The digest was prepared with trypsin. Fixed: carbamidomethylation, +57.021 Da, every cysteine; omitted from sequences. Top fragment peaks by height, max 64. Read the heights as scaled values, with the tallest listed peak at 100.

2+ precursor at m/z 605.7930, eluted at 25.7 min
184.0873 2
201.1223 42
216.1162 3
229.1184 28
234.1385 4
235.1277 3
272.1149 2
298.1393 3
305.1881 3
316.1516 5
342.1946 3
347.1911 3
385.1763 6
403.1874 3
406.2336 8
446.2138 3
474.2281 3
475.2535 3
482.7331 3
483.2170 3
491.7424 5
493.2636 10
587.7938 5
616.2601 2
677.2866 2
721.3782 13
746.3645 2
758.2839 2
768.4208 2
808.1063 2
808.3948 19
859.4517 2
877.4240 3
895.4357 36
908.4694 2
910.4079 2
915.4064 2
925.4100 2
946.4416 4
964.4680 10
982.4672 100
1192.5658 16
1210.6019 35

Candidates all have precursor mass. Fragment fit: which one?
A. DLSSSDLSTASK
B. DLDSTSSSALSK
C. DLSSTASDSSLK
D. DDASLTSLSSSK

The peptide is DLSSSDLSTASK (A).

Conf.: 99%
Fragment assignments: 406.2336 -> y4, 493.2636 -> y5 +S, 721.3782 -> y7 +DL, 808.3948 -> y8 +S, 895.4357 -> y9 +S, 982.4672 -> y10 +S, 491.7424 -> y10(2+), 229.1184 -> b2 +DL, 316.1516 -> b3 +S, 403.1874 -> b4 +S, 475.2535 -> y5-H2O, 877.4240 -> y9-H2O, 964.4680 -> y10-H2O, 482.7331 -> y10-H2O(2+), 483.2170 -> y10-NH3(2+), 298.1393 -> b3-H2O, 385.1763 -> b4-H2O, 201.1223 -> a2